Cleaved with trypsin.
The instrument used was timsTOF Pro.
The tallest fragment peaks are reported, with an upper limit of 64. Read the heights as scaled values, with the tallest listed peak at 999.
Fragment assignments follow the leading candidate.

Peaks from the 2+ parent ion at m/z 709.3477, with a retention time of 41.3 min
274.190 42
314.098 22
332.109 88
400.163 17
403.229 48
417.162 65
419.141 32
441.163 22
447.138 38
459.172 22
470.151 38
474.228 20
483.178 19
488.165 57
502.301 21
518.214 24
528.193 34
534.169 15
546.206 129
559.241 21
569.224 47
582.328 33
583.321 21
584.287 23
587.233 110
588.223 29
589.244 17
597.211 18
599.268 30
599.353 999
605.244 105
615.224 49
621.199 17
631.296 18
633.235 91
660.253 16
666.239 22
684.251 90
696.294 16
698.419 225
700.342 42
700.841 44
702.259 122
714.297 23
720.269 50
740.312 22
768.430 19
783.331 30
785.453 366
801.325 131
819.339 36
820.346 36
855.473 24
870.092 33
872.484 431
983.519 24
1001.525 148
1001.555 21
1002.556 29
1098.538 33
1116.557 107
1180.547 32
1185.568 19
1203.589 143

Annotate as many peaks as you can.
599.35 -> y(5), 872.48 -> y(8), 785.45 -> y(7), 698.42 -> y(6), 1001.53 -> y(9), 1203.59 -> y(11), 801.33 -> b(8)-H2O, 546.21 -> b(5), 702.26 -> b(7)-H2O, 1116.56 -> y(10), 605.24 -> a(6), 633.24 -> b(6), 332.11 -> internal SDE, 417.16 -> b(4), 720.27 -> b(7), 615.22 -> b(6)-H2O, 403.23 -> y(3), 700.84 -> prec-H2O 2+ isotope, 700.34 -> prec-H2O 2+, 274.19 -> y(2), 819.34 -> b(8), 820.35 -> b(8) isotope, 528.19 -> b(5)-H2O, 582.33 -> y(5)-NH3, 1098.54 -> y(10)-H2O, 419.14 -> internal SDES, 983.52 -> y(9)-H2O, 518.21 -> a(5), 314.10 -> internal SDE-H2O, 502.30 -> y(4), 768.43 -> y(7)-NH3, 1185.57 -> y(11)-H2O

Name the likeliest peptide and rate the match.
DVSDESSVPVEVR
Confidence: secure

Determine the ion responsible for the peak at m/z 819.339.
At m/z 819.339 the ion is b(8), which denotes the first 8 residues (DVSDESSV), charge 1+.

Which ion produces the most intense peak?
The peak at m/z 599.353 comes from y(5), that is, the last 5 residues (PVEVR), charge 1+.

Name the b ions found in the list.
b4, b5, b6, b7 and b8.